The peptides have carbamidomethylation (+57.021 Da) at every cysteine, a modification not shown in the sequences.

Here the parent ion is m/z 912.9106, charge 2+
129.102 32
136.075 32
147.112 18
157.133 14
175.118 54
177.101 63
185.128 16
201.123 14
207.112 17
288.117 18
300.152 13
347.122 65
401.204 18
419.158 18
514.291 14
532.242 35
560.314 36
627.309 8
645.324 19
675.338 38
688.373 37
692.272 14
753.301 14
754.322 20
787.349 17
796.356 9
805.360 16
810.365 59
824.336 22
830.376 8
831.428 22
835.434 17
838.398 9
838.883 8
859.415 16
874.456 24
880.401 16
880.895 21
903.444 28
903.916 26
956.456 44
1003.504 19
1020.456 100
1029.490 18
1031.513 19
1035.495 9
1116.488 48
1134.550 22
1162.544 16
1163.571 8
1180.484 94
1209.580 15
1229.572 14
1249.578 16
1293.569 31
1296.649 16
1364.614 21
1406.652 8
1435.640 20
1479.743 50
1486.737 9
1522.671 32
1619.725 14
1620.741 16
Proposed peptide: MTGELICPVAM[+15.9949]ENGMR (confidence 70%) or MTGELICPVAMENGM[+15.9949]R (confidence 20%)
The peaks do not settle the modification site.
Measured neutral mass: 1823.807 Da
Peak labels for the first candidate: 175.12: y1, 288.12: int TGE, 300.15: int GEL, 401.20: int TGEL, 419.16: b4, 532.24: b5, 627.31: b6-H2O, 645.32: b6, 753.30: y6, 787.35: b7-H2O, 805.36: b7, 824.34: y7, 956.46: y9-CH4SO, 1020.46: y9, 1116.49: y10-CH4SO, 1180.48: y10, 1229.57: y11-CH4SO, 1293.57: y11, 1406.65: y12

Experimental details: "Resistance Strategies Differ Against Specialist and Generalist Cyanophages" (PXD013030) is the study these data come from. Sample details: organism: Synechococcus; treatment: cyanophage infection. Protease: trypsin. The instrument in this experiment was Q Exactive; ions were fragmented by HCD.